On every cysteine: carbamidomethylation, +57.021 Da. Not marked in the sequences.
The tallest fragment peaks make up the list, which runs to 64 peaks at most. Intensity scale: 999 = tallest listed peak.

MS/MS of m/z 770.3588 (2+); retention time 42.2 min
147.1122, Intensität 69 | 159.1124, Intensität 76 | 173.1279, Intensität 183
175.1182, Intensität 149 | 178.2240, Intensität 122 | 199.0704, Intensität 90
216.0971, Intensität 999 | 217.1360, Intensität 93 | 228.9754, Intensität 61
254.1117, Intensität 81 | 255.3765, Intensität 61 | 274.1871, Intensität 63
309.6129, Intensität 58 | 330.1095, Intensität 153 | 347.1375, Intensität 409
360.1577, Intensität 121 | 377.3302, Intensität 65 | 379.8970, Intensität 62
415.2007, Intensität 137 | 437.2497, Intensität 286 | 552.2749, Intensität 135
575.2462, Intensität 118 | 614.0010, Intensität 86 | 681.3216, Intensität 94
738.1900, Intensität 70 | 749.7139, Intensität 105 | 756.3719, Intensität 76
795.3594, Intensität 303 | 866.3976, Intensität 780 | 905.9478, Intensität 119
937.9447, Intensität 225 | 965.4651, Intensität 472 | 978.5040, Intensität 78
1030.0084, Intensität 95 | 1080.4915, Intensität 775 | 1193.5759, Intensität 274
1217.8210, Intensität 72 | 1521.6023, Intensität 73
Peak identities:
175.1182: y1 +R
274.1871: y2 +V
437.2497: y3 +Y
552.2749: y4 +D
681.3216: y5 +E
795.3594: y6 +N
866.3976: y7 +A
965.4651: y8 +V
1080.4915: y9 +D
1193.5759: y10 +L
216.0971: b2 +TN
347.1375: b3 +M
575.2462: b5 +LD
199.0704: b2-NH3
330.1095: b3-NH3
360.1577: internal MLD
Rank 1: TNMLDVANEDYVR, high
Monoisotopic mass: 1538.7035 Da | Share of listed intensity explained: 72% | Bond coverage: 11 of 12 | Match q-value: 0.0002 | Source protein: Binding-protein-dependent transport systems inner membrane component (MSMEI_0625, I7G245) | Neutral mass: 1538.703 Da | Residues whose order the peaks leave open: T1-N2

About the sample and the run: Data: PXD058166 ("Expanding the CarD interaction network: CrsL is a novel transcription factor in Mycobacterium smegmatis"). Sampled organism(s): Mycolicibacterium smegmatis. Sample conditions: material: cells; genotype: wild type (untagged); time: stationary phase (24 h); medium: Middlebrook 7H9 with 0.2% glycerol and 0.05% Tween 80; extract: anti-FLAG immunoprecipitation eluate. Proteolysis: trypsin. Instrument: Orbitrap Fusion Lumos, HCD.